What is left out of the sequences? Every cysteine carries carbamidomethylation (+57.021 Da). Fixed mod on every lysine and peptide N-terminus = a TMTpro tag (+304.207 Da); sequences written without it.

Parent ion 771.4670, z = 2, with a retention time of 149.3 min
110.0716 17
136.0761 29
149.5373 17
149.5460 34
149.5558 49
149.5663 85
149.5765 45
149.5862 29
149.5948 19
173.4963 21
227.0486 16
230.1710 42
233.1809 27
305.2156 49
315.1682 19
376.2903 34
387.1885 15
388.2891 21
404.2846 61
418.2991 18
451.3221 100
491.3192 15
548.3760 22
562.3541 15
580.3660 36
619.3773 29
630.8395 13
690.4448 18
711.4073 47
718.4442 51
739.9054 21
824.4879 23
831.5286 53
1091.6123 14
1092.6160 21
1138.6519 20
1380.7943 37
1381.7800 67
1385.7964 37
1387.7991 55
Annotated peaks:
| m/z | ion |
|---|---|
| 451.3221 | y1 |
| 404.2846 | b1 |
| 831.5286 | b5 |
| 718.4442 | b4 |
| 305.2156 | tag ion |
| 711.4073 | y3 |
| 580.3660 | y2 |
| 376.2903 | a1 |
| 619.3773 | b3 |
| 824.4879 | y4 |
| 1138.6519 | y7 |
| 315.1682 | int. SQV |
| 491.3192 | b2 |
| 562.3541 | y2-18 |
| 1091.6123 | b7 |
Peptide candidates:
1. VSQVIMEK 99%
Precursor mass error: +3.3 ppm
Intensity explained: 42%
Backbone bonds with an ion: 7 of 7
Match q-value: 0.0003
Protein: PC4 and SFRS1-interacting protein (Psip1, Q99JF8)
Residues: 406-413
Taxon: Mus musculus
Observed mass: 1540.919 Da
Stretches of unproven order: none

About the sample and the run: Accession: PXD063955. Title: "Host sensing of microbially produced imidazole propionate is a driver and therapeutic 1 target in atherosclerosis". The sample analysed here came from Mus musculus. enzyme=trypsin. Mass spectrometer Orbitrap Fusion, fragmentation HCD.